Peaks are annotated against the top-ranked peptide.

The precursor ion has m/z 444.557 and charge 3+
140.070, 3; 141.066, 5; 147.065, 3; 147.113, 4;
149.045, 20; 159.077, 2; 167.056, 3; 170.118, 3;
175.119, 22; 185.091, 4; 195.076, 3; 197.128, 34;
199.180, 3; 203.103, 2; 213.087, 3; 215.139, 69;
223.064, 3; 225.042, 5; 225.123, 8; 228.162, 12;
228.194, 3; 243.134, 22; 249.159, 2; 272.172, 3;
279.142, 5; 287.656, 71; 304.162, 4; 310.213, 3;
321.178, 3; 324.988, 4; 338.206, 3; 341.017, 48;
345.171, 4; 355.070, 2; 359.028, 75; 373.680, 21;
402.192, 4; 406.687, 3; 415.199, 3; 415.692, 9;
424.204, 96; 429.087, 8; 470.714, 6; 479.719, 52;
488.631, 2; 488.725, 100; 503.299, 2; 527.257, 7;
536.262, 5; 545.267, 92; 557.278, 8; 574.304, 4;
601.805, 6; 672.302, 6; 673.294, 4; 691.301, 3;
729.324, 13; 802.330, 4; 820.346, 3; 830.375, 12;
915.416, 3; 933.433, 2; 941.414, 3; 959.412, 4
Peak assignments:
141.07 int(TG-H2O)
159.08 int(TG)
175.12 y1
215.14 a2
225.12 b2-H2O
243.13 b2
279.14 y4-NH3++
287.66 y4++
304.16 y2
338.21 b3-H2O
345.17 y5++
373.68 y6++
415.20 y7-H2O++
415.69 y7-NH3++
424.20 y7++
479.72 y8-H2O++
488.73 y8++
536.26 y9-H2O++
545.27 y9++
557.28 y4-NH3
574.30 y4
601.81 y10++
672.30 y5-NH3
729.32 y6-NH3
830.38 y7-NH3
959.41 y8-NH3
Ranked matches:
1) ELLETGDNRER [confident]
Modifications: none
Formula: C53H90N18O22
Theoretical neutral mass: 1330.6477 Da
Intensity explained: 68%
Bond coverage: 9 of 10
Organism: Homo sapiens
Neutral mass: 1330.649 Da
Residues whose order the peaks leave open: N8-R9

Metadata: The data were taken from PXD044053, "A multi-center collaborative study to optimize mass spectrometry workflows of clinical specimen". Taxon: Homo sapiens. The proteins were cleaved with trypsin. Fragment ions were generated by HCD.